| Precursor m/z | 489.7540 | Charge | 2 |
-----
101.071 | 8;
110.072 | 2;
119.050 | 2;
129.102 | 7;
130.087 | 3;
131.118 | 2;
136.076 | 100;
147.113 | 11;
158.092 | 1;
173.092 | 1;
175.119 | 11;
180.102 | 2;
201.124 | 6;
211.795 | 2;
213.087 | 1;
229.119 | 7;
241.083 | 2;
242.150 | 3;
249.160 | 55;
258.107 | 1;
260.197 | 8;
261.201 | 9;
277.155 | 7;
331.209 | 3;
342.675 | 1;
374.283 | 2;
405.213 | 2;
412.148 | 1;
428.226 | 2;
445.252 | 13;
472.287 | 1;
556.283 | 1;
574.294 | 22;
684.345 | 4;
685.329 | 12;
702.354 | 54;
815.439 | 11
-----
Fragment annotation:
y1 175.119
y3 331.209
y4 445.252
y5 574.294
y6 702.354
y7 815.439
b2 277.155
b3 405.213
y1-NH3 158.092
y4-NH3 428.226
y5-H2O 556.283
y6-H2O 684.345
y6-NH3 685.329
y6-H2O++ 342.675
a2 249.160
internal-LQ 242.150
internal-QE 258.107
Q immonium 101.071
Y immonium 136.076
Top candidate: YLQENGVR (confidence 0.99)
Mods: none; Elemental formula: C42H67N13O14; Calculated mass: 977.4930 Da; Precursor mass error: +0.4 ppm; Intensity explained: 81%; From protein: Thymidylate synthase 2 (thyA2, P11044); Position in protein: 71-78; Neutral mass: 977.493 Da; Order taken from the database: G6-V7

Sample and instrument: Source species: Bacillus subtilis subsp. subtilis str. 168. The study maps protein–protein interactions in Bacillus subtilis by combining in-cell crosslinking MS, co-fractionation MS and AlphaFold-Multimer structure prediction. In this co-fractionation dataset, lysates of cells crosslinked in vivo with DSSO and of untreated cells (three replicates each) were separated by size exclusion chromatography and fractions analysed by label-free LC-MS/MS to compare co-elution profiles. Recorded for this sample: strain: 168. Cleaved with trypsin. The instrument in this experiment was Q Exactive.